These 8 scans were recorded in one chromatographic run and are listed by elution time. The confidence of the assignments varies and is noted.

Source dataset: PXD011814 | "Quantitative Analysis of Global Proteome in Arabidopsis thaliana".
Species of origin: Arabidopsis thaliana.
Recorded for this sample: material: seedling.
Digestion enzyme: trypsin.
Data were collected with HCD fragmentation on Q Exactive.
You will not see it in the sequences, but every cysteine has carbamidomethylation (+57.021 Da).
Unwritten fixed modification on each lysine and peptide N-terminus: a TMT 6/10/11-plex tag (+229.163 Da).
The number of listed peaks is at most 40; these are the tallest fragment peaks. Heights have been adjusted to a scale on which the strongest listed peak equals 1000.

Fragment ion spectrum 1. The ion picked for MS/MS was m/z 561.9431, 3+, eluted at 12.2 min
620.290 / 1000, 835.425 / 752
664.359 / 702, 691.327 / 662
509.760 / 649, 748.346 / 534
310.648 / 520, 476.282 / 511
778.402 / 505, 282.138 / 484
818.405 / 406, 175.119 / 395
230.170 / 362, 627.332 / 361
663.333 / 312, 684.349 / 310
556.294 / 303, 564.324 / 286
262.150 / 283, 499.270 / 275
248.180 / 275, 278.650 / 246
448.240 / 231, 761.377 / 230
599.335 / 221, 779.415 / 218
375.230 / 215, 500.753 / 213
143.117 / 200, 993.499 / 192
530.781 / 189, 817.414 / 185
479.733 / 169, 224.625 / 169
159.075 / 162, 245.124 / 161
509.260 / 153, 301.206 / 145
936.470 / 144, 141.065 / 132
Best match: AM[+15.9949]DGAGTGNTSTISR (99%)
Explained peaks: 141.065 -> internal GT-H2O | 159.075 -> internal GT | 175.119 -> y1 | 230.170 -> whole tag | 245.124 -> y2-NH3 | 262.150 -> y2 | 301.206 -> b1 | 375.230 -> y3 | 448.240 -> b2 | 476.282 -> y4 | 499.270 -> b3-CH4SO | 556.294 -> b4-CH4SO | 620.290 -> b4 | 627.332 -> b5-CH4SO | 663.333 -> a5 | 664.359 -> y6 | 684.349 -> b6-CH4SO | 691.327 -> b5 | 748.346 -> b6 | 761.377 -> y7-NH3 | 778.402 -> y7 | 817.414 -> y8-H2O | 818.405 -> y8-NH3 | 835.425 -> y8 | 936.470 -> y9 | 993.499 -> y10

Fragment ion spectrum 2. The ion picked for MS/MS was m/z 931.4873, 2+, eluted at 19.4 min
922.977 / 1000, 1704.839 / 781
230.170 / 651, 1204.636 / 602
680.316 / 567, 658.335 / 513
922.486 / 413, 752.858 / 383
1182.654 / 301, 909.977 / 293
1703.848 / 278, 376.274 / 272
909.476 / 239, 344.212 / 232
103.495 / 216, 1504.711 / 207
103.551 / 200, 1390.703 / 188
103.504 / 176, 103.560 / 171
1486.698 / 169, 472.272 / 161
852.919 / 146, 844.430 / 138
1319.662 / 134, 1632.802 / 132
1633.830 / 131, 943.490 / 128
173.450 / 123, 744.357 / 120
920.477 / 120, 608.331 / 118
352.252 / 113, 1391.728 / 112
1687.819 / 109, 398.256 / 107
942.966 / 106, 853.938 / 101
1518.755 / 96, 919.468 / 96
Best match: NQADSVVYQTEK with a sodium ion in place of a proton (+21.982 Da); the site is not settled (90%)
Explained peaks: 230.170 -> whole tag | 344.212 -> b1 | 376.274 -> y1 | 472.272 -> b2 | 658.335 -> b4 | 844.430 -> b6 | 919.468 -> y5 | 922.486 -> parent-H2O^2+ | 922.977 -> parent-NH3^2+ | 1204.636 -> y8 | 1319.662 -> y9 | 1390.703 -> y10 | 1486.698 -> b11 | 1518.755 -> y11

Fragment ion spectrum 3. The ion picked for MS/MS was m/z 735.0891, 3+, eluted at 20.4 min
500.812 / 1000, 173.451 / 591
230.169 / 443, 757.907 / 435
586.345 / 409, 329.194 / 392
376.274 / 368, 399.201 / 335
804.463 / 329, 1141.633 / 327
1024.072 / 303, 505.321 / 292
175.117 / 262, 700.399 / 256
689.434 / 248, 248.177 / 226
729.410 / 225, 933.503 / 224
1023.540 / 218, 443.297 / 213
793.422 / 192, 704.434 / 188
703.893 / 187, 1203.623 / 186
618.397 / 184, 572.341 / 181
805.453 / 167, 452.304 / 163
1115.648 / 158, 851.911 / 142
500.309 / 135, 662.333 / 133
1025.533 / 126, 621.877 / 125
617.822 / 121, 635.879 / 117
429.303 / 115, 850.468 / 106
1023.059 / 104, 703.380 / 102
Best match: KAVQN[+0.9840]GNVEDAIEK (98%)
Explained peaks: 230.169 -> whole tag | 376.274 -> y1 | 443.297 -> b4^2+ | 500.812 -> b5^2+ | 505.321 -> y2 | 586.345 -> b7^2+ | 618.397 -> y3 | 635.879 -> b8^2+ | 689.434 -> y4 | 700.399 -> b9^2+ | 729.410 -> parent-NH3^3+ | 757.907 -> b10^2+ | 793.422 -> b11^2+ | 804.463 -> y5 | 933.503 -> y6 | 1203.623 -> y9

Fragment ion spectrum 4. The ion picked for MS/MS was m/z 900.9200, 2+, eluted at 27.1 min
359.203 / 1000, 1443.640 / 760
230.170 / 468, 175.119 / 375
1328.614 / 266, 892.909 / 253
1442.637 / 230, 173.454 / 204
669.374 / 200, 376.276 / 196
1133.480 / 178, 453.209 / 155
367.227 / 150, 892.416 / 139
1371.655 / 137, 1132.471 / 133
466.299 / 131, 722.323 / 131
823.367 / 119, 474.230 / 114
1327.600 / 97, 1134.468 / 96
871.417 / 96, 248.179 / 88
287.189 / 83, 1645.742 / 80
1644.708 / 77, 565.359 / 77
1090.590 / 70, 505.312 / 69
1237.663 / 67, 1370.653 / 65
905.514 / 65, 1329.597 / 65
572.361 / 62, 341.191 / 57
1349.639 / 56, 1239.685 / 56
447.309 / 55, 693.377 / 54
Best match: not identified

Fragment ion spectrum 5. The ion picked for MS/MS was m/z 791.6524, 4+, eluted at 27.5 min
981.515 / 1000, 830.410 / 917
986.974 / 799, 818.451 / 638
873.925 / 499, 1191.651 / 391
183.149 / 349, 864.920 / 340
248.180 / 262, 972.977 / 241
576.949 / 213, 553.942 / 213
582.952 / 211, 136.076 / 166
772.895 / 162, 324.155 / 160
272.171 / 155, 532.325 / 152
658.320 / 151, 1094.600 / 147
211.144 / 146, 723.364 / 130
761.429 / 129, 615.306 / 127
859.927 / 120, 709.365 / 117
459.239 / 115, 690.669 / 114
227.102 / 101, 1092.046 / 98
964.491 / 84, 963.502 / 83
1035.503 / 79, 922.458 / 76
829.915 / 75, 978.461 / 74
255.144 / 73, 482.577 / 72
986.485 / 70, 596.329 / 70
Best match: ARNDNSHGTNFVDSPEPIYGTQFLPR with an M+2 precursor (80%)
Explained peaks: 136.076 -> imm Y | 255.144 -> y2-NH3 | 272.171 -> y2 | 324.155 -> internal PEP | 532.325 -> y4 | 596.329 -> y10^2+ | 761.429 -> y6 | 818.451 -> y7 | 963.502 -> y8-H2O | 964.491 -> y8-NH3 | 981.515 -> y8 | 1094.600 -> y9 | 1191.651 -> y10

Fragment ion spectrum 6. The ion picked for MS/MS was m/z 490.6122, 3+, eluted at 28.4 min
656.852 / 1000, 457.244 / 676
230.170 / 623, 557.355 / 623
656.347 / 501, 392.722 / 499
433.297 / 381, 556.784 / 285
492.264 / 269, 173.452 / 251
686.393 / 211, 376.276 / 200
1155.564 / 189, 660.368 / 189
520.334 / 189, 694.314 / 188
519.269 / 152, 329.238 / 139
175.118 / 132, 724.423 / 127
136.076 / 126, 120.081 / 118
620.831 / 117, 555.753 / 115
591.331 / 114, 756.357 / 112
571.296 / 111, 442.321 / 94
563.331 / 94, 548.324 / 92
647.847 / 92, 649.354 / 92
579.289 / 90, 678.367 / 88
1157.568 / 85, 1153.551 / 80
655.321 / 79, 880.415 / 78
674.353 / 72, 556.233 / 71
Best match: VLDELTDGK plus a sodium ion in place of a proton (+21.982 Da), site not determined (90%)
Explained peaks: 230.170 -> whole tag | 329.238 -> b1 | 376.276 -> y1 | 392.722 -> y5^2+ | 433.297 -> y2 | 442.321 -> b2 | 457.244 -> y6^2+ | 557.355 -> b3 | 571.296 -> y8^2+ | 686.393 -> b4

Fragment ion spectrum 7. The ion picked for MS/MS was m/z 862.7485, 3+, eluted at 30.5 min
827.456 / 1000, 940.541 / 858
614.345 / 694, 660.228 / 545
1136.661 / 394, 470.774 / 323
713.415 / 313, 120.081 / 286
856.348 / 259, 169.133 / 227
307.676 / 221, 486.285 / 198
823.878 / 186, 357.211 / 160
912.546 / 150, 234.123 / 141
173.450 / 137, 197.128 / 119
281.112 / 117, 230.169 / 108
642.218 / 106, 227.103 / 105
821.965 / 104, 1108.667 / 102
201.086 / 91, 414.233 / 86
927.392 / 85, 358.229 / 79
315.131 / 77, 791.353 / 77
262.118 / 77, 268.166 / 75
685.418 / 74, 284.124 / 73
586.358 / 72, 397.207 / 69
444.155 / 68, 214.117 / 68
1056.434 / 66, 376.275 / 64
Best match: GAQQVNLPVPEGCTDPVAENFD (90%)
Explained peaks: 120.081 -> imm F | 169.133 -> internal PV-CO | 197.128 -> internal PV | 201.086 -> internal AE | 214.117 -> internal VN | 227.103 -> internal PE | 230.169 -> whole tag | 234.123 -> internal NF-CO | 262.118 -> internal NF | 268.166 -> internal PVA | 281.112 -> y2 | 284.124 -> internal PEG | 315.131 -> internal AEN | 358.229 -> b2 | 397.207 -> internal PVAE | 444.155 -> internal PEGC | 486.285 -> b3 | 614.345 -> b4 | 660.228 -> internal PEGCTD | 685.418 -> a5 | 713.415 -> b5 | 791.353 -> y7 | 827.456 -> b6 | 912.546 -> a7 | 940.541 -> b7 | 1108.667 -> a9 | 1136.661 -> b9

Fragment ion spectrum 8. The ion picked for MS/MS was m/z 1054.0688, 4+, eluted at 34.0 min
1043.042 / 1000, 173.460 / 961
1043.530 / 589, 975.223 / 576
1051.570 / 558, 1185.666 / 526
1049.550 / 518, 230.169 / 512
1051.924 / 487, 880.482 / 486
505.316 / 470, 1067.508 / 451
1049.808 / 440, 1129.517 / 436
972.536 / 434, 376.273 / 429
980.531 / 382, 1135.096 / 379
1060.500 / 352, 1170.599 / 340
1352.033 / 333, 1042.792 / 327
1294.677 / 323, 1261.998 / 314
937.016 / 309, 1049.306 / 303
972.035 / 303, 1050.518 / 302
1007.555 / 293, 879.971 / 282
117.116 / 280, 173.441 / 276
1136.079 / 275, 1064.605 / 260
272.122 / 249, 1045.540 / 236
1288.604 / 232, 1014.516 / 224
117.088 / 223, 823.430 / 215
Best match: TVQEEEDLDKLLAALGETPAAERPASSTPVEEK with an M+2 precursor (90%)
Explained peaks: 230.169 -> whole tag | 272.122 -> internal AAE | 376.273 -> y1 | 505.316 -> y2 | 823.430 -> b10^2+ | 879.971 -> b11^2+ | 972.035 -> b13^2+ | 972.536 -> b13^2+ 13C | 975.223 -> y24^3+ | 1007.555 -> b14^2+ | 1014.516 -> y17^2+ | 1043.042 -> y18^2+ | 1049.306 -> parent-NH3^4+ | 1049.550 -> parent-NH3^4+ 13C | 1049.808 -> parent-NH3^4+ 13C2 | 1060.500 -> b7 | 1135.096 -> y20^2+ | 1170.599 -> y21^2+ | 1288.604 -> b9